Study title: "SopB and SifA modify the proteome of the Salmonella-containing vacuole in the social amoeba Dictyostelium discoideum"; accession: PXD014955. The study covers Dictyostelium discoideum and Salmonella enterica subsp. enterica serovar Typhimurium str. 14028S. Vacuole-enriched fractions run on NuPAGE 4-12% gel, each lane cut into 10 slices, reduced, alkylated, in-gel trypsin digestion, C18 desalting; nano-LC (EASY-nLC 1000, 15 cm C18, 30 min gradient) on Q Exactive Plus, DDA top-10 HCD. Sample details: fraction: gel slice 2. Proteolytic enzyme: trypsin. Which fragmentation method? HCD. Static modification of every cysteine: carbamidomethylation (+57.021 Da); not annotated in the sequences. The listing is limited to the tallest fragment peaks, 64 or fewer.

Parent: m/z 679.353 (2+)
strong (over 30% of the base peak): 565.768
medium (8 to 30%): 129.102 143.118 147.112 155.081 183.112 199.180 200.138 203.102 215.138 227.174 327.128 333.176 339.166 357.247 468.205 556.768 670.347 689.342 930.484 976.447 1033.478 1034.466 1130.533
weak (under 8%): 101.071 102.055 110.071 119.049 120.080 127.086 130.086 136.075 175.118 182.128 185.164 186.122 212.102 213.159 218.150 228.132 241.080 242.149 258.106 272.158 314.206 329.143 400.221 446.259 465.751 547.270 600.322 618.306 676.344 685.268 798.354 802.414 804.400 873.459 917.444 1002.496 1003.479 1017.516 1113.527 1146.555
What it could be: {"QVQEALAAET(+27.99)AAK": "90%"}
PTMs: formylation on T10; Chemical formula: C57H96N16O22; Calculated monoisotopic mass: 1356.6885 Da; Intensity explained: 26%; Protein match: Myosin-2 heavy chain (mhcA, P08799); Location: 1042-1054; Order not shown by the fragments: Q1-V2, E9-A11
Fragment annotation: 101.071 [a1] | 102.055 [E immonium] | 129.102 [y1-H2O] | 130.086 [y1-NH3] | 147.112 [y1] | 200.138 [a2] | 218.150 [y2] | 228.132 [b2] | 272.158 [y3-NH3] | 329.143 [internal-QEA] | 339.166 [b3-NH3] | 400.221 [y4-H2O] | 468.205 [b4-NH3] | 547.270 [y5] | 618.306 [y6] | 670.347 [p-H2O^2+] | 689.342 [y7] | 802.414 [y8] | 873.459 [y9] | 1002.496 [y10] | 1113.527 [y11-NH3]